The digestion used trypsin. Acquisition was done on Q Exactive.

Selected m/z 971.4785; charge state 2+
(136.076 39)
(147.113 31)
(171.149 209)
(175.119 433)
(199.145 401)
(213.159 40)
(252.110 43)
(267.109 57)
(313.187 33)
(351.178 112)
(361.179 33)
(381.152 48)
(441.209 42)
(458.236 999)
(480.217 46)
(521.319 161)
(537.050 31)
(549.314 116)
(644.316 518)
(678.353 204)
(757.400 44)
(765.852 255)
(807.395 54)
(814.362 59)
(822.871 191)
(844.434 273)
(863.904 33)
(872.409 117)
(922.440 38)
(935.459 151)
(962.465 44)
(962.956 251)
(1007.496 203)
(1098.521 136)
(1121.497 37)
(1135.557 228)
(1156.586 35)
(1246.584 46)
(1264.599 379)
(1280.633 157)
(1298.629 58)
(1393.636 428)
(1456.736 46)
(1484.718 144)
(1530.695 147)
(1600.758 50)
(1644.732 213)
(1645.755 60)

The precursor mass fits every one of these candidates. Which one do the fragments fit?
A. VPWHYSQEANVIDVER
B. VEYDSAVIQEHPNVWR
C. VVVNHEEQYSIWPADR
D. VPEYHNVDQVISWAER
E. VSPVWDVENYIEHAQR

The peptide is VVVNHEEQYSIWPADR (C). The matched b and y ions number 2 for A, 1 for B, 23 for C, 1 for D and 1 for E.

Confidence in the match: very strong, 99%
Annotated peaks: 136.076 [Y immonium], 171.149 [a2], 175.119 [y1], 199.145 [b2], 252.110 [internal NH], 267.109 [internal HE], 313.187 [internal VVN], 351.178 [internal VNH], 361.179 [y3], 381.152 [internal NHE], 441.209 [y4-NH3], 458.236 [y4], 480.217 [internal VNHE], 521.319 [a5], 549.314 [b5], 644.316 [y5], 678.353 [b6], 757.400 [y6], 765.852 [y12 2+], 807.395 [b7], 814.362 [y13-NH3 2+], 822.871 [y13 2+], 844.434 [y7], 863.904 [y14-NH3 2+], 872.409 [y14 2+], 935.459 [b8], 962.465 [parent-H2O 2+], 962.956 [parent-NH3 2+], 1007.496 [y8], 1098.521 [b9], 1135.557 [y9], 1246.584 [y10-H2O], 1264.599 [y10], 1280.633 [b11-H2O], 1298.629 [b11], 1393.636 [y11], 1484.718 [b12], 1530.695 [y12], 1644.732 [y13]